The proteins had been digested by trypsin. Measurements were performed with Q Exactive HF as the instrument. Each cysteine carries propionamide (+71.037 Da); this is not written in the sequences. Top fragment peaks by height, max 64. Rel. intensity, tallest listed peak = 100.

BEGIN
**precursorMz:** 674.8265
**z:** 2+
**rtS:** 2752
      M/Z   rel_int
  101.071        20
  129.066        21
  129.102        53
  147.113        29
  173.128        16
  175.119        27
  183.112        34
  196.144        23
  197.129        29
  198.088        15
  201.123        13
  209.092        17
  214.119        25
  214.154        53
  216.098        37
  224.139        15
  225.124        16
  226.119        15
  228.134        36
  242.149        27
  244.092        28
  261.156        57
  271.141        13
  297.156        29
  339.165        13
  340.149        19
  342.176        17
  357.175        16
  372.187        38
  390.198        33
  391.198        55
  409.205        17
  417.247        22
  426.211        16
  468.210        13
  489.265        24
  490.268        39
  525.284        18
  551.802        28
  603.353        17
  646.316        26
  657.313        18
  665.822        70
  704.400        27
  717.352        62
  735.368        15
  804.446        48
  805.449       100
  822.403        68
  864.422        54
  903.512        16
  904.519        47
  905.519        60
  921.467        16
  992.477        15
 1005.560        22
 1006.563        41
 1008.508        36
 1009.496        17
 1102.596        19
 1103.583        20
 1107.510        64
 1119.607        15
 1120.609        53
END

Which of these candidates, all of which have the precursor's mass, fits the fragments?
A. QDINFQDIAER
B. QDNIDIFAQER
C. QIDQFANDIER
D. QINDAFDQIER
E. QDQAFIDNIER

Answer: C
For the b and y ions, the match counts are 4 for A, 2 for B, 9 for C, 4 for D and 5 for E.

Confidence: secure
Fragment annotation:
- 101.071: a1
- 175.119: y1
- 214.154: a2
- 224.139: b2-H2O
- 225.124: b2-NH3
- 242.149: b2
- 339.165: b3-H2O
- 340.149: b3-NH3
- 357.175: b3
- 417.247: y3
- 468.210: b4-NH3
- 646.316: y5
- 665.822: parent-H2O²⁺
- 717.352: y6
- 864.422: y7
- 992.477: y8
- 1107.510: y9
Looks chimeric with: AGVNTVTTLVENK (2+), giving b2 129.066, y1 147.113, b3 228.134, y2 261.156, b4 342.176, y3 390.198, y4 489.265, y7 804.446, y8 903.512